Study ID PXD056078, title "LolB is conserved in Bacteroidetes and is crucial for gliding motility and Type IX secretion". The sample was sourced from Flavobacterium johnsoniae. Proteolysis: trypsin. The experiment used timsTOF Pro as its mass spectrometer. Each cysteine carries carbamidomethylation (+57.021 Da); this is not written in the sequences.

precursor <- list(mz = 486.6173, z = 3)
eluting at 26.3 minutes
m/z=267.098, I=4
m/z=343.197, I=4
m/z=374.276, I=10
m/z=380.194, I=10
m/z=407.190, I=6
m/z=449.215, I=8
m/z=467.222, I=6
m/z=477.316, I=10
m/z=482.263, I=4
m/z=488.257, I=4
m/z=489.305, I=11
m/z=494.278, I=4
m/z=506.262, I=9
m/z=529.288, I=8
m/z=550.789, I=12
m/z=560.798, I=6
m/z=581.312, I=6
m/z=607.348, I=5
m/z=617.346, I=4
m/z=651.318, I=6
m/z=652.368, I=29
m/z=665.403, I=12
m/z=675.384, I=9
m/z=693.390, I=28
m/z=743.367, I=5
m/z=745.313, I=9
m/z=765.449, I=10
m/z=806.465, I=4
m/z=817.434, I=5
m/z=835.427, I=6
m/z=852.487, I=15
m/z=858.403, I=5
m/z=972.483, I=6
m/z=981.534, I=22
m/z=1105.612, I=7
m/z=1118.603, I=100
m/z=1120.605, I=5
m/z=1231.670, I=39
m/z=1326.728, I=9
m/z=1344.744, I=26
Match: LIIHESIYDKVK, firm, 99%
Chemical formula: C68H112N16O19
Calculated monoisotopic mass: 1456.8290 Da
Bond coverage: 9 of 11
Observed mass: 1456.830 Da
Residues whose order the peaks leave open: K10-K12
What each peak is:
mz,ion
1118.603,y9
1231.670,y10
652.368,y5
693.390,b6
1344.744,y11
981.534,y8
852.487,y7
665.403,a6
550.789,y9-H2O^2+
489.305,y4
477.316,b4
380.194,int IHE
765.449,y6
374.276,y3
675.384,b6-H2O
1326.728,y11-H2O
506.262,int YDKV
407.190,int YDK
467.222,int IHES
806.465,b7
482.263,y8-H2O^2+
343.197,int DKV